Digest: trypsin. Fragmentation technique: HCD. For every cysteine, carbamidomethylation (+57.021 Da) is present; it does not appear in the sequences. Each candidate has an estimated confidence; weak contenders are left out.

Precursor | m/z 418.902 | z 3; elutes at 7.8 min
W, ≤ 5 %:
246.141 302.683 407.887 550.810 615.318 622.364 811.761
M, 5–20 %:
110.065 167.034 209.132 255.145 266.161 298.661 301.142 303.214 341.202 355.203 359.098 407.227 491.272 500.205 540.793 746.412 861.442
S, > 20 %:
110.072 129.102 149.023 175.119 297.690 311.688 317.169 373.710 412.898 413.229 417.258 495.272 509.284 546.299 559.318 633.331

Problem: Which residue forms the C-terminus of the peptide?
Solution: Arginine, written R.

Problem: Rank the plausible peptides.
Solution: HKKDISENKR
Assignment confidence: 99%

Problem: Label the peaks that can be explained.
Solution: 175.119 [y1+], 303.214 [y2+], 417.258 [y3+], 209.132 [y3++], 546.299 [y4+], 633.331 [y5+], 317.169 [y5++], 746.412 [y6+], 373.710 [y6++], 861.442 [y7+], 495.272 [y8++], 559.318 [y9++], 266.161 [b2+], 509.284 [b4+], 255.145 [b4++], 622.364 [b5+], 311.688 [b5++], 355.203 [b6++], 540.793 [b9++], 615.318 [y5-H2O+], 550.810 [y9-NH3++], 491.272 [b4-H2O+], 246.141 [b4-H2O++], 302.683 [b5-H2O++], 412.898 [prec-H2O+++], 413.229 [prec-NH3+++], 110.072 [immonium H]

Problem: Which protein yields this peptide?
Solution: Heat shock cognate 71 kDa protein (HSPA8, P11142), residues 249 to 258.

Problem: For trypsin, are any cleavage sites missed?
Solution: The number of missed sites is 3: after K2, K3 and K9.

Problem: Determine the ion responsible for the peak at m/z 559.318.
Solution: The identity of the m/z 559.318 peak is y9++: the last 9 residues (KKDISENKR), charge 2+.